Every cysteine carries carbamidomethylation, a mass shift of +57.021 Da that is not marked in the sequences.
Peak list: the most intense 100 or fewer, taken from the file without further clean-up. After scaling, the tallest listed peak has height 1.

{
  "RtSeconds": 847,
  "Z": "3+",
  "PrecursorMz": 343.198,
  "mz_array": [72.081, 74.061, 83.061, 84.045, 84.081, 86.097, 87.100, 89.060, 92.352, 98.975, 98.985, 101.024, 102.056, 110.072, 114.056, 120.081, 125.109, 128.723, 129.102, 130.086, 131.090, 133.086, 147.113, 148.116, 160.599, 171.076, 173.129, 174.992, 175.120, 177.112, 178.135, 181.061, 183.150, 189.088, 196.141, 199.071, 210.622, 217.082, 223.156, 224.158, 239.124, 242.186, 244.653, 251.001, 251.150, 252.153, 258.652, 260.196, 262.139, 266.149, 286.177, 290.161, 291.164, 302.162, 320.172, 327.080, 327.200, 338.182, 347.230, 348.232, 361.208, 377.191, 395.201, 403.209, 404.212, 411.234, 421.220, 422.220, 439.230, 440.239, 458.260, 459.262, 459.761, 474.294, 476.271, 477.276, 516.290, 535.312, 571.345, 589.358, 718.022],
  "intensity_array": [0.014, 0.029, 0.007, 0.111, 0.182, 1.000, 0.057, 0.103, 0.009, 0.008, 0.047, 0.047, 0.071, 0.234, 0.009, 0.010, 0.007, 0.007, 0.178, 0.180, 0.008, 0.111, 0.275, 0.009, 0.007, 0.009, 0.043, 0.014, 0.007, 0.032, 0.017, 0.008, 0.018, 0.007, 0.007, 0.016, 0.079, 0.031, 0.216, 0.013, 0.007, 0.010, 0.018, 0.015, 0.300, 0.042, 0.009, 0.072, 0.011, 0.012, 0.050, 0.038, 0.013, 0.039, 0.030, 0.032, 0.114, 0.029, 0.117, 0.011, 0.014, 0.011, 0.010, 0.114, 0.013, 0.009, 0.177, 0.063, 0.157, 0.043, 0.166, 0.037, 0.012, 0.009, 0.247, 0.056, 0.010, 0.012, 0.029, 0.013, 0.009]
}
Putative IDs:
1. HISTIESLK [99%]
PTMs: none
Molecular formula: C45H78N12O15
Intensity explained: 78%
Bonds covered: 7 of 8
Observed mass: 1026.572 Da
Residues whose order the peaks leave open: H1-I2
Marked peaks: {"74.061": "y1(2+)", "84.045": "imm. E-H2O", "84.081": "imm. K-NH3", "86.097": "imm. L/I", "87.100": "imm. L/I isotope", "102.056": "imm. E", "110.072": "imm. H", "129.102": "y1-H2O", "130.086": "y1-NH3", "131.090": "y1-NH3 isotope", "147.113": "y1", "148.116": "y1 isotope", "171.076": "internal ST-H2O", "189.088": "internal ST", "199.071": "internal ES-H2O", "217.082": "internal ES", "223.156": "a2", "224.158": "a2 isotope", "242.186": "y2-H2O", "251.150": "b2", "252.153": "b2 isotope", "260.196": "y2", "286.177": "y5-H2O(2+)", "320.172": "b3-H2O", "338.182": "b3", "347.230": "y3", "348.232": "y3 isotope", "411.234": "a4", "421.220": "b4-H2O", "422.220": "b4-H2O isotope", "439.230": "b4", "458.260": "y4-H2O", "459.262": "y4-H2O isotope", "476.271": "y4", "477.276": "y4 isotope", "571.345": "y5-H2O", "589.358": "y5"}

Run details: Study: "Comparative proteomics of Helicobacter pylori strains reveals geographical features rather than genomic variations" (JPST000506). Experimental condition: organism: Helicobacter pylori. Proteins were proteolysed with trypsin.